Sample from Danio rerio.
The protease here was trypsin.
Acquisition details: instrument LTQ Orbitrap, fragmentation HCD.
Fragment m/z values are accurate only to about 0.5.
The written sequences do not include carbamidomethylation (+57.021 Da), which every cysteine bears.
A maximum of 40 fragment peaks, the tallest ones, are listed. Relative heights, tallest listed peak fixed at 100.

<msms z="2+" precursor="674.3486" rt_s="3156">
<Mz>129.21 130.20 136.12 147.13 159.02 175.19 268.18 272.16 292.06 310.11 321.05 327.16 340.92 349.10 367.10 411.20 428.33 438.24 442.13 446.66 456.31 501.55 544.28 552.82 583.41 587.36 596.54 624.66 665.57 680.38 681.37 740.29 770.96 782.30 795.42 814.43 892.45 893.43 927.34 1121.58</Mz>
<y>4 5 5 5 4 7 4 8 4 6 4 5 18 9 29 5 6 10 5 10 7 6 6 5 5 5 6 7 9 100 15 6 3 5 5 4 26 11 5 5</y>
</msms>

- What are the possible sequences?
  EPTGAPDPPTIPR
Match confidence: 0.99

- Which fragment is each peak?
  175.19 -> y1 | 272.16 -> y2 | 583.41 -> y5 | 680.38 -> y6 | 340.92 -> y6^2 | 795.42 -> y7 | 892.45 -> y8 | 446.66 -> y8^2 | 1121.58 -> y11 | 456.31 -> b5 | 310.11 -> b3-H2O | 367.10 -> b4-H2O | 438.24 -> b5-H2O | 428.33 -> a5 | 665.57 -> p-H2O^2 | 681.37 -> y6 M+1 | 893.43 -> y8 M+1

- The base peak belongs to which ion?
  m/z 680.38 is assigned as y6, that is, the last 6 residues (PPTIPR), charge 1+.

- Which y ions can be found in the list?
  y1, y2, y5, y6, y7, y8 and y11.